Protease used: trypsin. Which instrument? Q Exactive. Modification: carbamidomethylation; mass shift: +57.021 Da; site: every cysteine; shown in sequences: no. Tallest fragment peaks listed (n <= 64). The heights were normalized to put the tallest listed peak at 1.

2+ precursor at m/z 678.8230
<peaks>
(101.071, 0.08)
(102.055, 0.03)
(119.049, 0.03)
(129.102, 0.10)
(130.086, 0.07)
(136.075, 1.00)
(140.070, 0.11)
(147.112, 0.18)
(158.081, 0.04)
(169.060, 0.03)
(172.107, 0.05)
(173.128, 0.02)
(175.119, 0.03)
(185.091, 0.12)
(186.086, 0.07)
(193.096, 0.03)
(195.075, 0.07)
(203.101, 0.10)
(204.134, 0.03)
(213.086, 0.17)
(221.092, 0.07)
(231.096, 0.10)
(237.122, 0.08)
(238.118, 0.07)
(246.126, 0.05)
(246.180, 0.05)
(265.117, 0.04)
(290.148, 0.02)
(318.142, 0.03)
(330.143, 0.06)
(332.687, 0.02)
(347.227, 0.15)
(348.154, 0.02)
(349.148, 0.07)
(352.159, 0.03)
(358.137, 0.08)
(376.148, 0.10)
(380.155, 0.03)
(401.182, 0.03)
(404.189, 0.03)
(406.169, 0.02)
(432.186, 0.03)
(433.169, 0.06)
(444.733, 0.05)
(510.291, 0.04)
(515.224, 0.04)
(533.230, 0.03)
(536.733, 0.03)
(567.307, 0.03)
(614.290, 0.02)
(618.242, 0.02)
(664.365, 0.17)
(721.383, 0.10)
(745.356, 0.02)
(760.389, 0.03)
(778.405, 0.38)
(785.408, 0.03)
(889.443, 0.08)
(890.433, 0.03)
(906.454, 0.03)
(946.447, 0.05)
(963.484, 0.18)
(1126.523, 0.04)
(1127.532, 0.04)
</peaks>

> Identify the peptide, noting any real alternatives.
ETYGQGGPGYTVK
Estimated confidence: confident
Other candidates: none

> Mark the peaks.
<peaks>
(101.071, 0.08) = immonium Q
(102.055, 0.03) = a(1)
(119.049, 0.03) = unassigned
(129.102, 0.10) = y(1)-H2O
(130.086, 0.07) = y(1)-NH3
(136.075, 1.00) = immonium Y
(140.070, 0.11) = unassigned
(147.112, 0.18) = y(1)
(158.081, 0.04) = unassigned
(169.060, 0.03) = unassigned
(172.107, 0.05) = unassigned
(173.128, 0.02) = unassigned
(175.119, 0.03) = unassigned
(185.091, 0.12) = unassigned
(186.086, 0.07) = GQ internal
(193.096, 0.03) = YG-CO internal
(195.075, 0.07) = unassigned
(203.101, 0.10) = a(2)
(204.134, 0.03) = unassigned
(213.086, 0.17) = b(2)-H2O
(221.092, 0.07) = YG internal
(231.096, 0.10) = b(2)
(237.122, 0.08) = TY-CO internal
(238.118, 0.07) = unassigned
(246.126, 0.05) = unassigned
(246.180, 0.05) = y(2)
(265.117, 0.04) = TY internal
(290.148, 0.02) = unassigned
(318.142, 0.03) = PGY internal
(330.143, 0.06) = unassigned
(332.687, 0.02) = y(6)++
(347.227, 0.15) = y(3)
(348.154, 0.02) = unassigned
(349.148, 0.07) = YGQ internal
(352.159, 0.03) = unassigned
(358.137, 0.08) = unassigned
(376.148, 0.10) = b(3)-H2O
(380.155, 0.03) = unassigned
(401.182, 0.03) = unassigned
(404.189, 0.03) = unassigned
(406.169, 0.02) = YGQG internal
(432.186, 0.03) = unassigned
(433.169, 0.06) = b(4)-H2O
(444.733, 0.05) = y(9)-H2O++
(510.291, 0.04) = y(4)
(515.224, 0.04) = unassigned
(533.230, 0.03) = unassigned
(536.733, 0.03) = unassigned
(567.307, 0.03) = y(5)
(614.290, 0.02) = unassigned
(618.242, 0.02) = b(6)-H2O
(664.365, 0.17) = y(6)
(721.383, 0.10) = y(7)
(745.356, 0.02) = unassigned
(760.389, 0.03) = y(8)-H2O
(778.405, 0.38) = y(8)
(785.408, 0.03) = unassigned
(889.443, 0.08) = y(9)-NH3
(890.433, 0.03) = unassigned
(906.454, 0.03) = unassigned
(946.447, 0.05) = unassigned
(963.484, 0.18) = y(10)
(1126.523, 0.04) = unassigned
(1127.532, 0.04) = unassigned
</peaks>

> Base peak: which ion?
The m/z 136.075 peak is immonium Y, meaning the immonium ion of tyrosine.

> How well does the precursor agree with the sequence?
Error in ppm: -3.2 (calculated m/z 678.8251).

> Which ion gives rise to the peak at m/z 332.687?
The ion at m/z 332.687 is y(6)++, corresponding to the last 6 residues (PGYTVK), charge 2+.